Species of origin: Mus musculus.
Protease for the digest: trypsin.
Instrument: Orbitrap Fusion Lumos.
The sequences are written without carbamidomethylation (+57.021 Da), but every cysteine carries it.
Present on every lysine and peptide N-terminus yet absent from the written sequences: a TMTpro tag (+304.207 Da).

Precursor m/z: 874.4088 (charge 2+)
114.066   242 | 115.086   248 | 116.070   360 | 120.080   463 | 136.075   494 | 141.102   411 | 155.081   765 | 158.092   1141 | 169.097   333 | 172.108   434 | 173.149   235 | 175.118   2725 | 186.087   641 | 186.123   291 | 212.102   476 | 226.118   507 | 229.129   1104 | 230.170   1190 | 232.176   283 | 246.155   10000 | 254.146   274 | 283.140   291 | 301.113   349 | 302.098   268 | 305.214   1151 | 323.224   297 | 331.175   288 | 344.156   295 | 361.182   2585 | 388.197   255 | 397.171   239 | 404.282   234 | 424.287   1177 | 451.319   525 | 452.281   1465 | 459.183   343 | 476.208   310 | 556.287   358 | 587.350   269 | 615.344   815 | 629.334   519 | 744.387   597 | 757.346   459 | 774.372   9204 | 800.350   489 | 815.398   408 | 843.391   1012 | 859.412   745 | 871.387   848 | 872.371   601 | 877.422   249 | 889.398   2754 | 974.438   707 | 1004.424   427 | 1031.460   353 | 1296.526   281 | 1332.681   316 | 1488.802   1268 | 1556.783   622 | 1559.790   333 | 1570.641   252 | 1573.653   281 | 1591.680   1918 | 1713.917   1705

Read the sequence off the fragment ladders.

For precursor m/z 874.4088 and charge 2+: neutral mass 1746.803 Da.

y series from the C-terminal end, starting value H2O + H+ (19.018):
y1 175.118: +156.100 = R
y2 246.155: +71.037 = A
y3 361.182: +115.027 = D
y4 476.208: +115.026 = D
y 774.372: +298.164 = an unresolved gap
y 889.398: +115.026 = perhaps D
y 1004.424: +115.026 = D
y 1296.526: +292.102 = a gap, perhaps E + Y
Mass difference, last y ion to MH+: 451.28 = F with the terminal +304.21

The b ladder begins at 1.007 (a proton) and is read from the N-terminus:
b1 452.281: +451.274 = F with the terminal +304.21
b2 615.344: +163.063 = Y
b3 744.387: +129.043 = E
b4 859.412: +115.025 = D
b5 974.438: +115.026 = perhaps D
b6 1031.460: +57.022 = G

Across the two ladders, b 1031.460 to the complement of y 476.208: 241.15 = a gap, perhaps L/I + Q

So far the sequence reads FYED[115.026]G[241.15]DDAR, with masses in place of the unread parts.

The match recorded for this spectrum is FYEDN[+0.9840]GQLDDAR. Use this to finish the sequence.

115.026: N[+0.9840], 115.027 by calculation
241.15: QL, 241.143 by calculation
Its calculated mass is 1746.802 Da, and the precursor gives 1746.803.

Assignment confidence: very high, 99%
Peak identities: 120.080 (imm. F), 136.075 (imm. Y), 158.092 (y1-NH3+), 175.118 (y1+), 186.087 (int GQ), 229.129 (y2-NH3+), 246.155 (y2+), 301.113 (int N[+0.9840]GQ), 302.098 (int DDA), 305.214 (intact tag), 344.156 (y3-NH3+), 361.182 (y3+), 424.287 (a1+), 452.281 (b1+), 459.183 (y4-NH3+), 476.208 (y4+), 587.350 (a2+), 615.344 (b2+), 744.387 (b3+), 757.346 (y7-NH3+), 774.372 (y7+), 859.412 (b4+), 871.387 (y8-H2O+), 872.371 (y8-NH3+), 889.398 (y8+), 974.438 (b5+), 1004.424 (y9+), 1031.460 (b6+), 1296.526 (y11+)